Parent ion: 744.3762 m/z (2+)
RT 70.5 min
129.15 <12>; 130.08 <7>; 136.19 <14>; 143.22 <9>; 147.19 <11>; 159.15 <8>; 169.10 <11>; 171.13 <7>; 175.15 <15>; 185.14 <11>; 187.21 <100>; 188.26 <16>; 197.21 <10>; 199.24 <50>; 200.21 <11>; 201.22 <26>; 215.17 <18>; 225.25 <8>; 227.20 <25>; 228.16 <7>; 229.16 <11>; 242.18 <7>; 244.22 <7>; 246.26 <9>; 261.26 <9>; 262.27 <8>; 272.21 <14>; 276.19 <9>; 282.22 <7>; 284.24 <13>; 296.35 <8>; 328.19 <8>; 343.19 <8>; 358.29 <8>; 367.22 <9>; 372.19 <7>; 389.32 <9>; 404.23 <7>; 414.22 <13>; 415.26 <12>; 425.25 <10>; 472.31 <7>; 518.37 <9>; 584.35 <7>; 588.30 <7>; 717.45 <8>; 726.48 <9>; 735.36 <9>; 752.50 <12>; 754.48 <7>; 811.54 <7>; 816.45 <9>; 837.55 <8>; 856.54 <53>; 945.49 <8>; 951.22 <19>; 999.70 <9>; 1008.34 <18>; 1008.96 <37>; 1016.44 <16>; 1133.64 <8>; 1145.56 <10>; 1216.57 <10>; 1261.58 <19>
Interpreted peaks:
| m/z | ion |
|---|---|
| 147.19 | y1+ +K |
| 246.26 | y2+ +V |
| 227.20 | b2+ +II |
| 284.24 | b3+ +G |
| 584.35 | b6+ +ADN |
| 129.15 | y1-H2O+ |
| 229.16 | y2-NH3+ |
| 343.19 | y3-H2O+ |
| 199.24 | a2+ |
| 159.15 | immonium W |
What it could be:
1) IIGADNGDAWLDVK via the M+1 peak, very low, 25%
2) [Delta:H(2)C(2)]-VVAAAIEQNFDER, very low, 10%
More than one peptide fits the precursor and some of the fragments.
Measured neutral mass: 1486.738 Da (M+1 peak)

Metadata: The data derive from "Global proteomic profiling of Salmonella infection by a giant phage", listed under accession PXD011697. Sample from Salmonella phage SPN3US. Sample conditions: material: cells; medium: M9CA medium with glucose. The proteins had been digested by trypsin. The instrument in this experiment was Orbitrap Fusion Lumos. Fragment m/z values are accurate only to about 0.5.